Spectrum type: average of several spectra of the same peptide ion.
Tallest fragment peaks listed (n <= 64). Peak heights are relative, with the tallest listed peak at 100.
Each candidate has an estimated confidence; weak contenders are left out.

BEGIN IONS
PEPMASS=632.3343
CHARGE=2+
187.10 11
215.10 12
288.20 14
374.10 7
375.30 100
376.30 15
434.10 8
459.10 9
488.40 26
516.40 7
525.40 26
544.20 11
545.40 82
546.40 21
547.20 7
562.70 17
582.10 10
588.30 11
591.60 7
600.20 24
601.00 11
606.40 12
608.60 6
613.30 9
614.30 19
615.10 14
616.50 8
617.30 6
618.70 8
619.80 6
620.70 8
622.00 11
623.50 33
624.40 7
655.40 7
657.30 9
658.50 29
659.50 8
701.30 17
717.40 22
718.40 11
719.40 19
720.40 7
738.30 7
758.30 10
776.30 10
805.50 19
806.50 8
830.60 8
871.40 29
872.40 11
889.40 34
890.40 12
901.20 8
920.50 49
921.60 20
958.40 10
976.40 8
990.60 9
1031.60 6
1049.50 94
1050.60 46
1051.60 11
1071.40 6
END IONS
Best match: TLEDM(ox)LGLSLR [0.99]
Modifications: oxidation on M5 | Theoretical neutral mass: 1262.6540 Da | Explained intensity: 72% | Backbone bonds with an ion: 9 of 10
Fragment ions:
375.30  y3
1049.50  y9
545.40  y5
920.50  y8
1050.60  y9 13C
889.40  b8
623.50  parent-H2O(2+)
658.50  y6
871.40  b8-H2O
488.40  y4
525.40  y9(2+)
546.40  y5 13C
921.60  y8 13C
719.40  b6
805.50  y7
701.30  b6-H2O
376.30  y3 13C
288.20  y2
890.40  b8 13C
606.40  b5
215.10  b2
872.40  b8-H2O 13C
187.10  a2
588.30  b5-H2O
776.30  b7
758.30  b7-H2O
582.10  y10(2+)
659.50  y6 13C
806.50  y7 13C
976.40  b9
720.40  b6 13C
516.40  y9-H2O(2+)
1031.60  y9-H2O

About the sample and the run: Species sampled: Rattus norvegicus. Ion dissociation was performed by CID. The fragment scans are low resolution (about ±0.5 m/z).